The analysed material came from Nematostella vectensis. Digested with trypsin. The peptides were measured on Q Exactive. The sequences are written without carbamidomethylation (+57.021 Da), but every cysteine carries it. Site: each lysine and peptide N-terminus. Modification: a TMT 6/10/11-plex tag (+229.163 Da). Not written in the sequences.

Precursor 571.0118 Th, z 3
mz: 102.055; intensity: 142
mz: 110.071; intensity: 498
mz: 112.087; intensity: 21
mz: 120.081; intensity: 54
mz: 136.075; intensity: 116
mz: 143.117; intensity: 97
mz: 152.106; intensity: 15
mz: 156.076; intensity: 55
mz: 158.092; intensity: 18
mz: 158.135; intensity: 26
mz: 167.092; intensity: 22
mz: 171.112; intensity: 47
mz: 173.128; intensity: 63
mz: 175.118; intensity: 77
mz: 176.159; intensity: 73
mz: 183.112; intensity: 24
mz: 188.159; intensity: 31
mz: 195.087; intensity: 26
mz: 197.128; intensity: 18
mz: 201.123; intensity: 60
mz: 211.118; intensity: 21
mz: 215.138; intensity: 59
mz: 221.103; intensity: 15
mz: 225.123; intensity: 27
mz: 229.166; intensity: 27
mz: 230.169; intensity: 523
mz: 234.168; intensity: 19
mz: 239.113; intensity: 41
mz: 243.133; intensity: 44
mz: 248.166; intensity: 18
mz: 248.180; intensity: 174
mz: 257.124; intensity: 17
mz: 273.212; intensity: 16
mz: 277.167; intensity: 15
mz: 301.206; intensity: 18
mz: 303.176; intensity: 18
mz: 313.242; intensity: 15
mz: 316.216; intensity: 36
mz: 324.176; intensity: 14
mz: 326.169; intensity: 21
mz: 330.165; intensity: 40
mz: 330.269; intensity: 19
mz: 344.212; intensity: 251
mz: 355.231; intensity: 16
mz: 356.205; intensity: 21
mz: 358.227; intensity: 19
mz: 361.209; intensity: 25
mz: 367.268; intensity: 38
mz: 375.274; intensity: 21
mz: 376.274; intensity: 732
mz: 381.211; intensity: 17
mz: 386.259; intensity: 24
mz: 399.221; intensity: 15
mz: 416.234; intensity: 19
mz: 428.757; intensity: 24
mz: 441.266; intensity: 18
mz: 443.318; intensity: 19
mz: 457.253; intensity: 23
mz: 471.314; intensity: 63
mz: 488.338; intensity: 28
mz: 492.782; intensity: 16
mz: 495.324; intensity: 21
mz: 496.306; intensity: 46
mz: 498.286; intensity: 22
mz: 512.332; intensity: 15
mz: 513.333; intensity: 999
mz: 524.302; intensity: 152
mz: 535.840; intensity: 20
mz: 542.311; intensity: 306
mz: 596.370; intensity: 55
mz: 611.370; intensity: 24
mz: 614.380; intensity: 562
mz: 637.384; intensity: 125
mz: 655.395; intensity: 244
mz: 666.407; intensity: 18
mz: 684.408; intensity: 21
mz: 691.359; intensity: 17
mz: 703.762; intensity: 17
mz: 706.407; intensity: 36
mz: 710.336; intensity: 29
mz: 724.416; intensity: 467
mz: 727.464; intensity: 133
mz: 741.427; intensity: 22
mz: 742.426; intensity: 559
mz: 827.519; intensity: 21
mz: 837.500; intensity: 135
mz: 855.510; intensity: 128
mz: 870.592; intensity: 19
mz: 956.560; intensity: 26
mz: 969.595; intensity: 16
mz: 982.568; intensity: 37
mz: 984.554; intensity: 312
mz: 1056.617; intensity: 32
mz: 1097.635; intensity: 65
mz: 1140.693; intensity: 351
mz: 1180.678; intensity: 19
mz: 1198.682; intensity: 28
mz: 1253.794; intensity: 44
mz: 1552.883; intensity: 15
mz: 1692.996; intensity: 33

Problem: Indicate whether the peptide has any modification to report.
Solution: No, none to report.

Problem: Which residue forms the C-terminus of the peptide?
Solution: That is lysine (K).

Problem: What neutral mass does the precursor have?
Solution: Evaluating 3 × (m/z − 1.00728) gives 1710.014 Da.

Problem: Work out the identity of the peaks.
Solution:
mz,ion
102.055,Imm-E
110.071,Imm-H
173.128,int(IS-CO)
183.112,int(IS-H2O)
197.128,int(TI-H2O)
201.123,int(IS)
211.118,int(TH-CO)
215.138,int(TI)
221.103,int(TH-H2O)
225.123,int(IE-H2O)
230.169,tag ion
239.113,int(TH)
243.133,int(IE)
316.216,a1
330.165,int(SIE)
344.212,b1
355.231,y4-H2O++
376.274,y1
399.221,int(PTIS)
428.757,y5++
441.266,b2
495.324,y2-H2O
496.306,y2-NH3
513.333,y2
524.302,b3-H2O
542.311,b3
596.370,y3-H2O
614.380,y3
637.384,b4-H2O
655.395,b4
684.408,y10++
724.416,b5-H2O
727.464,y4
742.426,b5
827.519,a6
837.500,b6-H2O
855.510,b6
956.560,a7
969.595,y6
984.554,b7
1056.617,y7
1097.635,b8
1180.678,b9-H2O
1198.682,b9

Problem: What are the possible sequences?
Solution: NPTISIELTHK
Match confidence: 99%